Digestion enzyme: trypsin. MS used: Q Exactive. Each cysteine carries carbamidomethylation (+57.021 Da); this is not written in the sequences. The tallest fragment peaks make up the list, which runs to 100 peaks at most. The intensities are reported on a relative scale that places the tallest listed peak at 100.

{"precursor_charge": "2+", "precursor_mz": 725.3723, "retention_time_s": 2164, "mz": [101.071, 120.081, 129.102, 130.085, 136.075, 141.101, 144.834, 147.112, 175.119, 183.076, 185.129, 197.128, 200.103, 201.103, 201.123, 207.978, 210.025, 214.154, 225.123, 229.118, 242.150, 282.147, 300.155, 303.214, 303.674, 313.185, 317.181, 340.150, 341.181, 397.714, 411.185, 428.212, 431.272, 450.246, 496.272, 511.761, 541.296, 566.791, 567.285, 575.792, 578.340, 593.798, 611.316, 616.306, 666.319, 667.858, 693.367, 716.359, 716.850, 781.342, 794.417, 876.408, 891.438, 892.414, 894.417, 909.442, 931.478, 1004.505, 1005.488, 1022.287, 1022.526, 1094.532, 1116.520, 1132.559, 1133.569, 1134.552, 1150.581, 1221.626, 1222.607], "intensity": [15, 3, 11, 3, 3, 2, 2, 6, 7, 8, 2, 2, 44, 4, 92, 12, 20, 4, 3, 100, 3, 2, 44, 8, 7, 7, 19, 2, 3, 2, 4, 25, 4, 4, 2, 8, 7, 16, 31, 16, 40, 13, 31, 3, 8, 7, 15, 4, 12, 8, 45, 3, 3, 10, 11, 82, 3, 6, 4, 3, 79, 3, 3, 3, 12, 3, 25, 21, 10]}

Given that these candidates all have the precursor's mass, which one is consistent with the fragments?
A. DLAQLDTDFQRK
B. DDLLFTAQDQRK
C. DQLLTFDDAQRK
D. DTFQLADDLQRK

A.

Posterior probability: 99%
Explained peaks: 101.071: Imm-Q; 120.081: Imm-F; 129.102: y1-H2O+; 130.085: y1-NH3+; 147.112: y1+; 185.129: LA internal; 200.103: AQ internal; 201.123: a2+; 214.154: QL-CO internal; 229.118: b2+; 242.150: QL internal; 282.147: b3-H2O+; 300.155: b3+; 303.214: y2+; 313.185: LAQ internal; 397.714: y6++; 411.185: b4-NH3+; 428.212: b4+; 431.272: y3+; 511.761: y8++; 541.296: b5+; 566.791: y9-H2O++; 567.285: y9-NH3++; 575.792: y9++; 578.340: y4+; 611.316: y10++; 667.858: y11++; 693.367: y5+; 716.359: p-H2O++; 716.850: p-NH3++; 794.417: y6+; 891.438: y7-H2O+; 892.414: y7-NH3+; 909.442: y7+; 1004.505: y8-H2O+; 1005.488: y8-NH3+; 1022.526: y8+; 1132.559: y9-H2O+; 1133.569: y9-NH3+; 1150.581: y9+; 1221.626: y10+